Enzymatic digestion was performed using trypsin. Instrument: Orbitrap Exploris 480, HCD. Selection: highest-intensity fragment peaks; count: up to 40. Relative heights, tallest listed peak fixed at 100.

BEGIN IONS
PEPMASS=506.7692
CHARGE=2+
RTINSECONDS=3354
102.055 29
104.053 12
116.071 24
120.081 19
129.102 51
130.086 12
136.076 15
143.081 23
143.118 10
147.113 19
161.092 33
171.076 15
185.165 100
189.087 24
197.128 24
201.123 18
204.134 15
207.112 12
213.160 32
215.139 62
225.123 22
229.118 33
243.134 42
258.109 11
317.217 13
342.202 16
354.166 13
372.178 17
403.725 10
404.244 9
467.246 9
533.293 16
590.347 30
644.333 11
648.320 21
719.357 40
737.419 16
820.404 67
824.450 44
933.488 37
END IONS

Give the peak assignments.
147.11 -> y1, 204.13 -> y2, 317.22 -> y3, 590.35 -> y6, 737.42 -> y7, 824.45 -> y8, 189.09 -> b2, 129.10 -> y1-H2O, 130.09 -> y1-NH3, 403.73 -> y8-H2O^2, 171.08 -> b2-H2O, 258.11 -> b3-H2O, 161.09 -> a2, 120.08 -> F immonium

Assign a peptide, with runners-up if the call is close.
STSFSSVLGK
Confidence: confident
Likely interfering peptide: IVELELTADEKEK [z=3] - 213.16 -> b2, 342.20 -> b3, 533.29 -> y4, 648.32 -> y5, 719.36 -> y6, 820.40 -> y7, 933.49 -> y8